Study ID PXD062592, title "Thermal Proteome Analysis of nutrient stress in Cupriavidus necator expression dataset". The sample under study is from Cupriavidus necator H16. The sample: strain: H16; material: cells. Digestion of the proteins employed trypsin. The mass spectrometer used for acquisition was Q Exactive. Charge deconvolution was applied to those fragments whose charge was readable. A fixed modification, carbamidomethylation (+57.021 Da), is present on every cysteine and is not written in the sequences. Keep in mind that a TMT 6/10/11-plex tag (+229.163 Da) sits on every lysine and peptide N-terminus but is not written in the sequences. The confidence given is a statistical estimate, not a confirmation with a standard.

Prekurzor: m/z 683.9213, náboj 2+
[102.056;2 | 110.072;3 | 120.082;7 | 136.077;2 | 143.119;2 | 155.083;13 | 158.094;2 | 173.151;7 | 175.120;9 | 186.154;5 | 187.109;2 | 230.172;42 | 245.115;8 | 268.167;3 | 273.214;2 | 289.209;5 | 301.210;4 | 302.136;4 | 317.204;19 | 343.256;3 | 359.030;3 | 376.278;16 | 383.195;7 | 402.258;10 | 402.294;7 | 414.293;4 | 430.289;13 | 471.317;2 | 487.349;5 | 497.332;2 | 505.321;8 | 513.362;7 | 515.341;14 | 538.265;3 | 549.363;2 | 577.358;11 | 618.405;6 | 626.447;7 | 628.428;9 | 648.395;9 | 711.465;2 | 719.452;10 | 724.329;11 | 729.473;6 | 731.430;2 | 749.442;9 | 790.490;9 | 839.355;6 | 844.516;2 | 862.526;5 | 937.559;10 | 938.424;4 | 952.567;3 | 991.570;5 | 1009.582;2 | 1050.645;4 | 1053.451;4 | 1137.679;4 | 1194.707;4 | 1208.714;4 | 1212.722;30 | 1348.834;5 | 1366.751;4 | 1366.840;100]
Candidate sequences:
#1 SIFATLEK (confidence 99%)
Theoretical neutral mass: 1365.8273 Da | Precursor mass error: +0.5 ppm | Explained intensity: 57% | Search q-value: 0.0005 | Organism: Cupriavidus necator | Precursor neutral mass: 1365.828 Da | Residues whose order the peaks leave open: none
Fragment annotation: precursor 1366.840 | cleaved tag 230.172 | b1 317.204 | y1 376.278 | b2 430.289 | b3 577.358 | y4 719.452 | y6 937.559 | b4 648.395 | b5 749.442 | y5 790.490 | y2 505.321 | a2 402.294 | imm. F 120.082 | y3 618.405 | b7 991.570 | a1 289.209 | b6 862.526 | y7 1050.645 | a3 549.363 | b6-H2O 844.516 | imm. E 102.056 | b5-H2O 731.430